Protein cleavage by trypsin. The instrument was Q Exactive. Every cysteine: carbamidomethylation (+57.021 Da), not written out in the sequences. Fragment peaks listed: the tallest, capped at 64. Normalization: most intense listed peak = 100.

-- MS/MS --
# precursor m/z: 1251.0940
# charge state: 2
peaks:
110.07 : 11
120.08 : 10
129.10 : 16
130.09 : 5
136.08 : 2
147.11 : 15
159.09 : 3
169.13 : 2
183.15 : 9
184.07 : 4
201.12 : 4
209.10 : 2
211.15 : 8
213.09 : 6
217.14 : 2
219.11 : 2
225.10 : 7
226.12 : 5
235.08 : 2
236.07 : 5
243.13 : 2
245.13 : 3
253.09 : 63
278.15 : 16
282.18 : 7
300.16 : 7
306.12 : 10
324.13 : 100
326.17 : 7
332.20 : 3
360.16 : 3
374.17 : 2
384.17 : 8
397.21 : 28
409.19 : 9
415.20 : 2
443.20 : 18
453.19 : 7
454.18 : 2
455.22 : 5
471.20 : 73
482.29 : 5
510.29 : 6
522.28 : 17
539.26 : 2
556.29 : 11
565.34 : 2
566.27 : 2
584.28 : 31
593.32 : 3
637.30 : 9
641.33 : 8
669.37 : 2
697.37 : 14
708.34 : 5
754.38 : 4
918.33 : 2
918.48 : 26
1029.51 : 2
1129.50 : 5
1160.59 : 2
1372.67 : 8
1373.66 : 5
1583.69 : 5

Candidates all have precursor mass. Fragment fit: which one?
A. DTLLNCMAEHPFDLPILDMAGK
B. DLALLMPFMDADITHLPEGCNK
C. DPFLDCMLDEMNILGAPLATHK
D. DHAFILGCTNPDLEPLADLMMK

D, peptide DHAFILGCTNPDLEPLADLMMK.

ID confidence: 99%
Fragment assignments: imm H = 110.07, imm F = 120.08, y_1-H2O = 129.10, y_1-NH3 = 130.09, y_1 = 147.11, PL-CO internal = 183.15, HA internal = 209.10, PL internal = 211.15, PD internal = 213.09, LM-CO internal = 217.14, AF internal = 219.11, a_2 = 225.10, b_2-H2O = 235.08, LE internal = 243.13, LM internal = 245.13, b_2 = 253.09, y_2 = 278.15, PLA internal = 282.18, LAD internal = 300.16, b_3-H2O = 306.12, b_3 = 324.13, PDL internal = 326.17, AFI internal = 332.20, DLM internal = 360.16, PLAD internal = 397.21, y_3 = 409.19, a_4 = 443.20, b_4-H2O = 453.19, PDLE internal = 455.22, b_4 = 471.20, PLADL internal = 510.29, y_4 = 522.28, a_5 = 556.29, b_5-H2O = 566.27, b_5 = 584.28, y_5 = 637.30, PLADLM internal = 641.33, b_6 = 697.37, y_6 = 708.34, b_7 = 754.38, y_8 = 918.48, y_9-H2O = 1029.51, b_10 = 1129.50, y_10 = 1160.59, y_12 = 1372.67, b_14 = 1583.69